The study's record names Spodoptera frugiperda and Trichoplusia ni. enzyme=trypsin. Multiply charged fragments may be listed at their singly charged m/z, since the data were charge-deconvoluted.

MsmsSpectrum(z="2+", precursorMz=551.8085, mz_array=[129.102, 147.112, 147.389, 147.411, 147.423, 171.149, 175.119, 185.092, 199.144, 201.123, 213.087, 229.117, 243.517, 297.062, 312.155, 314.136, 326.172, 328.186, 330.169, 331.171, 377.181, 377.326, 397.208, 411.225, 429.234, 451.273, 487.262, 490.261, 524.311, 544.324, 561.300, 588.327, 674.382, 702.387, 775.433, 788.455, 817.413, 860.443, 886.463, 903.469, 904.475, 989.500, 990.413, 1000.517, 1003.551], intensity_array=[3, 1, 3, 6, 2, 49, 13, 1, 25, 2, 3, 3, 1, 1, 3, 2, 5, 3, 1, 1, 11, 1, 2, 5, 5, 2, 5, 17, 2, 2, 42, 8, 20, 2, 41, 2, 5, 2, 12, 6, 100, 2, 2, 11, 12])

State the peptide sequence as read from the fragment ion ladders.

The precursor ion at m/z 551.8085 carries charge 2+, so its neutral mass is 1101.602 Da.

Stepping through the y ions from the C-terminus, beginning from water plus a proton (19.018):
y1 175.119: +156.101 = R
y3 377.181: +202.062 = a gap consistent with A + M, or D + S
y4 490.261: +113.080 = L/I
y5 561.300: +71.039 = A
y6 674.382: +113.082 = L/I
y7 775.433: +101.051 = T
y8 904.475: +129.042 = E
y9 1003.551: +99.076 = V
MH+ minus the last y ion: 99.06 = V

Starting from a proton (1.007), the b series reads from the N-terminus:
b2 199.144: +198.137 = tentatively V + V
b3 328.186: +129.042 = E
b4 429.234: +101.048 = T

The steps fix VVETLAL[202.062 Da]R, where a mass stands for residues that they leave open. Read L as L or I.

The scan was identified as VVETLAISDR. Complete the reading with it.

202.062 = SD (calculated 202.059)
Calculated mass 1101.603 Da; observed 1101.602 Da.

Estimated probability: 99%
Interpreted peaks: 171.149 [a(2)] | 175.119 [y(1)] | 199.144 [b(2)] | 201.123 [internal-IS] | 229.117 [internal-VE] | 312.155 [internal-VET-H2O] | 328.186 [b(3)] | 330.169 [internal-VET] | 377.181 [y(3)] | 411.225 [b(4)-H2O] | 429.234 [b(4)] | 490.261 [y(4)] | 524.311 [b(5)-H2O] | 561.300 [y(5)] | 674.382 [y(6)] | 775.433 [y(7)] | 886.463 [y(8)-H2O] | 904.475 [y(8)] | 1003.551 [y(9)]